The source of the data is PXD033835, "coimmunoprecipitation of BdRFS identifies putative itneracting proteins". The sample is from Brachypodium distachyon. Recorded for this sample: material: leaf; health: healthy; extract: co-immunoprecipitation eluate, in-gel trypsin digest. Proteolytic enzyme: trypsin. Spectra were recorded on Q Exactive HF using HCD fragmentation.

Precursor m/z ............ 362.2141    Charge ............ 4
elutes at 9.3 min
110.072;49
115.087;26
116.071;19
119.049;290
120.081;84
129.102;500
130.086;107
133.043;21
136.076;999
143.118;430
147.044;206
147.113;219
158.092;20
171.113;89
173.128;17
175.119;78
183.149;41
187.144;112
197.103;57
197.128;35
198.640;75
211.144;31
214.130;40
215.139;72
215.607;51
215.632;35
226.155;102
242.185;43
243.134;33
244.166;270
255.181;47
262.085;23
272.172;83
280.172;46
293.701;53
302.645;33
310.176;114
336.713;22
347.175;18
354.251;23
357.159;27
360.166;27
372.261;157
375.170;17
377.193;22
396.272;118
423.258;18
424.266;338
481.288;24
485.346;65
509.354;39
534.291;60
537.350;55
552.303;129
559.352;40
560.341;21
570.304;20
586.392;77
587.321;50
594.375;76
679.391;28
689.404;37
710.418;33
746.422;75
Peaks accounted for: 129.10: y(1)-H2O; 130.09: y(1)-NH3; 136.08: immonium Y; 147.11: y(1); 226.16: y(2)-H2O; 244.17: y(2); 262.09: int. GCT; 293.70: y(5)++; 354.25: y(3)-H2O; 360.17: b(3)-NH3; 372.26: y(3); 375.17: int. LGCT; 377.19: b(3); 424.27: int. GRPL; 485.35: y(4); 570.30: b(5)-NH3; 586.39: y(5); 689.40: y(6); 746.42: y(7)
Interpretation: YGRPLLGCTIKPK (secure)
Calculated monoisotopic mass: 1444.8224 Da | Mass error: +3.3 ppm | Explained intensity: 51% | Cleavages seen: 8 of 12 | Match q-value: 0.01 | Order not shown by the fragments: Y1-R3, P4-L6